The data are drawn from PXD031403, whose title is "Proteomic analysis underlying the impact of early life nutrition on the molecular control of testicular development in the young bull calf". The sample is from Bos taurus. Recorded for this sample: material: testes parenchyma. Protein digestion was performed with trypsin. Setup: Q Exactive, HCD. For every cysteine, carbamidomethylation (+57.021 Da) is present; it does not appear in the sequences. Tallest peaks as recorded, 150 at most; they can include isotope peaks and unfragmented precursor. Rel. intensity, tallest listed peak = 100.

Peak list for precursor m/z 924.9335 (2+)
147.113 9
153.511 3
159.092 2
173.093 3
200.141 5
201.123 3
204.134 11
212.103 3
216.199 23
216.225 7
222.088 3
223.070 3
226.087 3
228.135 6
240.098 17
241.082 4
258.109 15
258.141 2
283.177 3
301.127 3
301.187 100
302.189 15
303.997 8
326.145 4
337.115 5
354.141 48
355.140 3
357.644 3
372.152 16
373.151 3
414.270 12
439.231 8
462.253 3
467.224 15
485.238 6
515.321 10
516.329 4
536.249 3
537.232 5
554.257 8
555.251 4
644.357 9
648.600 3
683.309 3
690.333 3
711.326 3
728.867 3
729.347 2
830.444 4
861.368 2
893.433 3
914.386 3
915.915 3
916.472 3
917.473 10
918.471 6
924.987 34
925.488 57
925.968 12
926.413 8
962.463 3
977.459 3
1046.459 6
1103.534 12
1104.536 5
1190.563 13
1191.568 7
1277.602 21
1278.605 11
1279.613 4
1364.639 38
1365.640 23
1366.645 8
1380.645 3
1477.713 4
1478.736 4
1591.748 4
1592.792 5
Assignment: EQNLSSSGESWETLPGK
ID confidence: near certain
Formula: C78H121N21O31
Precursor error: -0.7 ppm
Backbone bonds with an ion: 14 of 16
From protein: RING-type E3 ubiquitin transferase (PJA1, Q0V7P2)
Position in protein: 328-344
Taxon: Bos taurus
Measured neutral mass: 1847.852 Da
Residues whose order the peaks leave open: E1-Q2, G8-E9
Fragment assignments: y1+ 147.113, Imm-W 159.092, NL-CO internal 200.141, LS internal 201.123, y2+ 204.134, NL internal 228.135, b2-H2O+ 240.098, b2-NH3+ 241.082, b2+ 258.109, y3-H2O+ 283.177, y3+ 301.187, y3+ M+1 302.189, b3-H2O+ 354.141, b3-H2O+ M+1 355.140, b3+ 372.152, b3+ M+1 373.151, y4+ 414.270, b4-H2O+ 467.224, b4+ 485.238, y5+ 515.321, y5+ M+1 516.329, b5-H2O+ 554.257, y6+ 644.357, y7+ 830.444, b9-H2O+ 914.386, parent-H2O++ 915.915, y8+ 917.473, y8+ M+1 918.471, y10+ 1103.534, y10+ M+1 1104.536, y11+ 1190.563, y11+ M+1 1191.568, y12+ 1277.602, y12+ M+1 1278.605, y12+ M+2 1279.613, y13+ 1364.639, y13+ M+1 1365.640, y13+ M+2 1366.645, y14+ 1477.713, y15+ 1591.748